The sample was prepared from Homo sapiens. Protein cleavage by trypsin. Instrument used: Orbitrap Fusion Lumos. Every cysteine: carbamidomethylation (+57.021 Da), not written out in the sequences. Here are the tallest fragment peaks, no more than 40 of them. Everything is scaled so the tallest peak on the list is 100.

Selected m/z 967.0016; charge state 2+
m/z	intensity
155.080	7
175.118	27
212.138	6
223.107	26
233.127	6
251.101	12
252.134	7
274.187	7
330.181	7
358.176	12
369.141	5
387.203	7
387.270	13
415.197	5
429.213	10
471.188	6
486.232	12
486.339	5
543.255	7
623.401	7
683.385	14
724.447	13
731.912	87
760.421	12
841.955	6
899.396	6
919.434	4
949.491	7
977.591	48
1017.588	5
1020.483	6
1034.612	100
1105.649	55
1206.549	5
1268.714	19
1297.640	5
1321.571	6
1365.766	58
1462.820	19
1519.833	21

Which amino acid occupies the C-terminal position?
That is arginine (R).

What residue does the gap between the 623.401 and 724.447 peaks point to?
Here the gap is 101.046, a match for threonine (T) with its residue mass of 101.048.

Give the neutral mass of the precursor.
1931.989 Da, i.e. (m/z − 1.00728) × 2.

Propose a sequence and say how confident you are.
#1 SYYGPPYAGPGVTHVIVR (confident)

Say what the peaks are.
y1 at 175.12 | y2 at 274.19 | y3 at 387.27 | y4 at 486.34 | y5 at 623.40 | y6 at 724.45 | y9 at 977.59 | y10 at 1034.61 | y11 at 1105.65 | y12 at 1268.71 | y13 at 1365.77 | y13^2 at 683.39 | y14 at 1462.82 | y14^2 at 731.91 | y15 at 1519.83 | y15^2 at 760.42 | y16^2 at 841.96 | b2 at 251.10 | b4 at 471.19 | b8 at 899.40 | y10-NH3 at 1017.59 | a2 at 223.11 | int. GP at 155.08 | int. GPP at 252.13 | int. PPY at 358.18 | int. YGPP at 415.20 | int. PPYA at 429.21 | int. PPYAG at 486.23 | int. PYAGPG at 543.26